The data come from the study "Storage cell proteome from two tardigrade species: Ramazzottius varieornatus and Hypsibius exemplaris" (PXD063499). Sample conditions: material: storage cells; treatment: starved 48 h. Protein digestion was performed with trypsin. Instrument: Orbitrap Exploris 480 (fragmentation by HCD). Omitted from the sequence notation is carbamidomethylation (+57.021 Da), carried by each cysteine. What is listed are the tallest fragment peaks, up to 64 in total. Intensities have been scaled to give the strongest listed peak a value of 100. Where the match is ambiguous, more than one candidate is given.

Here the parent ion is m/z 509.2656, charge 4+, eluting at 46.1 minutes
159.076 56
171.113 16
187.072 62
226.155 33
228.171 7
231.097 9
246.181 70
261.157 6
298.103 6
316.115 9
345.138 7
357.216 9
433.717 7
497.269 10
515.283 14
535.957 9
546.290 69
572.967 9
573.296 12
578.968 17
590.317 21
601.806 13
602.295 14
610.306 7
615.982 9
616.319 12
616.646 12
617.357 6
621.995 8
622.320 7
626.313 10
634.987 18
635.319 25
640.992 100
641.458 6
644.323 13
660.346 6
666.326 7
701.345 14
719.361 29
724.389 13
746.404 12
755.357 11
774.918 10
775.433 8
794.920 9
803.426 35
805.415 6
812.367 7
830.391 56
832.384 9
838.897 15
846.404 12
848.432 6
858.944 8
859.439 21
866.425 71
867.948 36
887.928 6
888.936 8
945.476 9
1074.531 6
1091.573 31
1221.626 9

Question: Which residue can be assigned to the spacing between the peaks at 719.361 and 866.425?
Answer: Gap of 147.064 observed, consistent with residue mass 147.068 for phenylalanine (F).

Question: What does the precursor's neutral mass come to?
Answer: From (m/z − 1.00728) × 4 we get 2033.033 Da.

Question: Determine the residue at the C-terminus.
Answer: Lysine (K)

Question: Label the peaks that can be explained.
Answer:
ion	m/z
internal-GT	159.076
b2	171.113
internal-GE	187.072
internal-PK	226.155
y2-H2O	228.171
internal-TE	231.097
y2	246.181
internal-GEE-H2O	298.103
internal-GEE	316.115
internal-ENT	345.138
y3-H2O	357.216
y7++	433.717
y14+++	535.957
y9++	546.290
y15+++	578.968
y5	590.317
y10-H2O++	601.806
y10-NH3++	602.295
y17+++	640.992
y11++	660.346
y6-H2O	701.345
y6	719.361
y12++	724.389
y13++	774.918
y14-NH3++	794.920
y14++	803.426
y15-H2O++	858.944
y15-NH3++	859.439
y7	866.425
y15++	867.948
y9	1091.573

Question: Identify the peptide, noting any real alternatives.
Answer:
1) IGEEGTKVEPKFENTEVK, probability 99%

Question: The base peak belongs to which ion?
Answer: The ion at m/z 640.992 is y17+++, corresponding to the last 17 residues (GEEGTKVEPKFENTEVK), charge 3+.